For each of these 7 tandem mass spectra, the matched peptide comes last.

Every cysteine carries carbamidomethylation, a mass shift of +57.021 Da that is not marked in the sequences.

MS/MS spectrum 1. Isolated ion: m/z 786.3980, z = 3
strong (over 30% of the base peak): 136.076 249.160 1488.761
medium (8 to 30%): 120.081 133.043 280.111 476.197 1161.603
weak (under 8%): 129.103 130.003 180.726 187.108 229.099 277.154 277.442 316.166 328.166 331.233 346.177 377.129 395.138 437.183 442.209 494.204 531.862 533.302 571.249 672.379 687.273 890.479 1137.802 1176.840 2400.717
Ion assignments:
- 331.23: y3 +LAK
- 672.38: y6 +HGF
- 890.48: y8 +FA
- 1161.60: y11 +AEA
- 1488.76: y14 +PMV
- 277.15: b2 +YL
- 437.18: b3 +C
- 129.10: y1-H2O
- 249.16: a2
- 187.11: int SV
- 229.10: int PM
- 328.17: int VPM
- 377.13: int CFS-H2O
- 395.14: int CFS
- 494.20: int CFSV
- 120.08: immonium F
- 133.04: immonium C(cam)
- 136.08: immonium Y
Rank 1: YLCFSVVPMVAEAFAHGFLAK
Probability correct: 0.90
Molecular formula: C112H165N25O27S2 | Monoisotopic mass: 2356.1748 Da | Mass error: -1.1 ppm | Share of listed intensity explained: 81% | Bond coverage: 7 of 20

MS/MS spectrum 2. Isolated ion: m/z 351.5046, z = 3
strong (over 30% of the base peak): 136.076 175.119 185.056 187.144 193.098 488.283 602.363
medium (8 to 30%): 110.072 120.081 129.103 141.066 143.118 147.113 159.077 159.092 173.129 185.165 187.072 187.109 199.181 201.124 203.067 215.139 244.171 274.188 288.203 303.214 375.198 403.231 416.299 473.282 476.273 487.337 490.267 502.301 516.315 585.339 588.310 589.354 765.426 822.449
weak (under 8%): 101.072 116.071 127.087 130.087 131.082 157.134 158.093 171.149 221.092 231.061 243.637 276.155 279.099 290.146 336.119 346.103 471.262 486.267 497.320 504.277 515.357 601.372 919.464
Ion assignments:
- 175.12: y1 +R
- 303.21: y2 +K
- 416.30: y3 +I
- 487.34: y4 +A
- 244.17: y4(2+)
- 602.36: y5 +D
- 765.43: y6 +Y
- 822.45: y7 +G
- 231.06: b2 +DD
- 158.09: y1-NH3
- 585.34: y5-NH3
- 919.46: y8-H2O
- 203.07: a2
- 336.12: int DGY
- 136.08: immonium Y
Rank 1: DDGYDAIKR
Probability correct: 0.99
Molecular formula: C44H69N13O17 | Monoisotopic mass: 1051.4934 Da | Mass error: -1.4 ppm | Share of listed intensity explained: 34% | Bond coverage: 7 of 8

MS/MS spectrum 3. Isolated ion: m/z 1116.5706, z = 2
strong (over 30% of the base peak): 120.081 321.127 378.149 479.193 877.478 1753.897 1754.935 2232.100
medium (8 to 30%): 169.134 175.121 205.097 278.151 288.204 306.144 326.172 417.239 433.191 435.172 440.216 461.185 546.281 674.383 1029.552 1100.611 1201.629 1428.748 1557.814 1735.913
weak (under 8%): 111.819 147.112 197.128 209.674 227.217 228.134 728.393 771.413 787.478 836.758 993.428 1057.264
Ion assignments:
- 175.12: y1 +R
- 288.20: y2 +L
- 417.24: y3 +E
- 546.28: y4 +E
- 674.38: y5 +K
- 787.48: y6 +I
- 1029.55: y8 +NQ
- 1100.61: y9 +A
- 1557.81: y13
- 877.48: y15(2+) +PV
- 321.13: b2 +(ac)-MF
- 378.15: b3 +G
- 479.19: b4 +T
- 1735.91: y15-H2O
- 461.19: b4-H2O
- 169.13: int PV-CO
- 197.13: int PV
- 205.10: int FG
- 228.13: int NL
- 306.14: int FGT
- 326.17: int PVE
- 440.22: int PVEN
- 120.08: immonium F
Rank 1: (ac)-MFGTPVENLTANQIKEELR
Probability correct: 0.99
Molecular formula: C97H158N26O32S | Monoisotopic mass: 2231.1256 Da | Mass error: +0.5 ppm | Share of listed intensity explained: 62% | Bond coverage: 12 of 18

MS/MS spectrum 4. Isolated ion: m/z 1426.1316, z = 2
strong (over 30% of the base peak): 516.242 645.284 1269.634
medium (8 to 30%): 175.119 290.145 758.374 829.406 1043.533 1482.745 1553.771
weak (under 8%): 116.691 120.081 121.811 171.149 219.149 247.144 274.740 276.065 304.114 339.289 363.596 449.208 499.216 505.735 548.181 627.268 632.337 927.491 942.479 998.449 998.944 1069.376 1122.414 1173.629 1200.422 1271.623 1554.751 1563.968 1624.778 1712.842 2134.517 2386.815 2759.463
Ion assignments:
- 175.12: y1 +R
- 290.15: y2 +D
- 516.24: y4 +PE
- 645.28: y5 +E
- 758.37: y6 +L
- 829.41: y7 +A
- 942.48: y8 +L
- 1043.53: y9 +T
- 1269.63: y11 +PE
- 1482.75: y14 +GGV
- 1553.77: y15 +A
- 247.14: b2 +FV
- 449.21: b4 +SD
- 1069.38: b9
- 499.22: y4-NH3
- 627.27: y5-H2O
- 1122.41: b10-H2O
- 219.15: a2
- 276.07: int DC
- 304.11: int SDT
- 120.08: immonium F
Rank 1: FVSDTEDCDASAAGGVPETLALEPEDR
Probability correct: 0.99
Molecular formula: C118H183N31O49S | Monoisotopic mass: 2850.2502 Da | Mass error: -0.5 ppm | Share of listed intensity explained: 87% | Bond coverage: 14 of 26

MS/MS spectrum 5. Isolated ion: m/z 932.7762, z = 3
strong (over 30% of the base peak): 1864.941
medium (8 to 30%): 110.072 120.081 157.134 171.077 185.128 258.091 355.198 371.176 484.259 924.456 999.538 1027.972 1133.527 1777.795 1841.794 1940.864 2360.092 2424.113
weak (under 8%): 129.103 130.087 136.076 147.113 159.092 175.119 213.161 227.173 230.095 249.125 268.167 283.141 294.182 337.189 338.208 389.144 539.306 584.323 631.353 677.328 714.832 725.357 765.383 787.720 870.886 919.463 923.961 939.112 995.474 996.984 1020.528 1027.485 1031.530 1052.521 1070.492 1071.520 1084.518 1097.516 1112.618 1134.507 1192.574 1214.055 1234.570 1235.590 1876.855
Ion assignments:
- 175.12: y1 +R
- 1134.51: y9
- 870.89: y14(2+)
- 1841.79: y15 +T
- 1940.86: y16 +V
- 1027.49: y17(2+) +L
- 2424.11: y20 +PCI
- 185.13: b2 +LA
- 1777.80: y15-CH4SO
- 1876.86: y16-CH4SO
- 995.47: y17-CH4SO(2+)
- 268.17: b3-H2O
- 355.20: b4-H2O
- 725.36: b7-H2O
- 157.13: a2
- 371.18: int PCI
- 484.26: int PCIL
- 110.07: immonium H
- 120.08: immonium F
- 159.09: immonium W
Rank 1: LATSPCILVTSEFGWSAHM(ox)EQIM(ox)R
Probability correct: 0.90
Molecular formula: C121H190N32O38S3 | Monoisotopic mass: 2795.3081 Da | Mass error: -0.5 ppm | Share of listed intensity explained: 36% | Bond coverage: 8 of 23

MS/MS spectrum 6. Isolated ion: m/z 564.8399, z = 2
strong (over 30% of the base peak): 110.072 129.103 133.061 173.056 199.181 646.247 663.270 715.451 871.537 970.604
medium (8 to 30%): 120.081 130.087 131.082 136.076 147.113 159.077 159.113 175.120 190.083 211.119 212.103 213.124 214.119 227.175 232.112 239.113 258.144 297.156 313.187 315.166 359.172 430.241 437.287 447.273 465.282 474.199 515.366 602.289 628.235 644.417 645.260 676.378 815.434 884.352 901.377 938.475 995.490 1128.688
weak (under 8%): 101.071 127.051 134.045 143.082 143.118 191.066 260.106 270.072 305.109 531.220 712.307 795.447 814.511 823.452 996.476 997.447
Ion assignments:
- 175.12: y1 +R
- 515.37: y4 +VLK
- 644.42: y5 +E
- 715.45: y6 +A
- 814.51: y7 +V
- 871.54: y8 +G
- 970.60: y9 +V
- 159.08: b2 +SA
- 258.14: b3 +V
- 315.17: b4 +G
- 297.16: b4-H2O
- 131.08: a2
Rank 1: SAVGVAEVLKR
Probability correct: 0.99
Molecular formula: C49H89N15O15 | Monoisotopic mass: 1127.6663 Da | Mass error: -0.9 ppm | Share of listed intensity explained: 28% | Bond coverage: 7 of 10

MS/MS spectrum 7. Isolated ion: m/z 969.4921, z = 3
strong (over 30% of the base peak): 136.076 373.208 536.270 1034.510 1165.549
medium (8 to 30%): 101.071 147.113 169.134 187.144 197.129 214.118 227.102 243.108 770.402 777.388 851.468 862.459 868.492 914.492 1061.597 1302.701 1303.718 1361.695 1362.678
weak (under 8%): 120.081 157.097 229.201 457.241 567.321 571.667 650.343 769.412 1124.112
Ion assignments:
- 147.11: y1 +K
- 373.21: y3 +PE
- 536.27: y4 +Y
- 862.46: y7 +VQV
- 1034.51: y9 +GD
- 1165.55: y10 +M
- 1361.70: y12 +PV
- 457.24: b4
- 769.41: b7 +VNV
- 868.49: b8 +V
- 197.13: b2-H2O
- 851.47: b8-NH3
- 187.14: a2
- 214.12: int NV
- 227.10: int PE
- 243.11: int QN
- 101.07: immonium Q
- 136.08: immonium Y
Rank 1: TLQNVNVVIATYNDPVMGDVQVYPEK
Probability correct: 0.90
Molecular formula: C129H204N32O42S | Monoisotopic mass: 2905.4532 Da | Mass error: +0.5 ppm | Share of listed intensity explained: 73% | Bond coverage: 10 of 25

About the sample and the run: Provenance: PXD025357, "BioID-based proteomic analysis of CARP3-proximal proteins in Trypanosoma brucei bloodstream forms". The sample derives from Trypanosoma brucei. BioID streptavidin enrichment; short SDS-PAGE single band, reduction, alkylation, in-gel trypsin digest; nanoLC C18 108 min gradient on Q Exactive, positive mode, top-12 data-dependent HCD. Digestion: trypsin. Acquisition instrument: Q Exactive. Charge deconvolution was applied to those fragments whose charge was readable.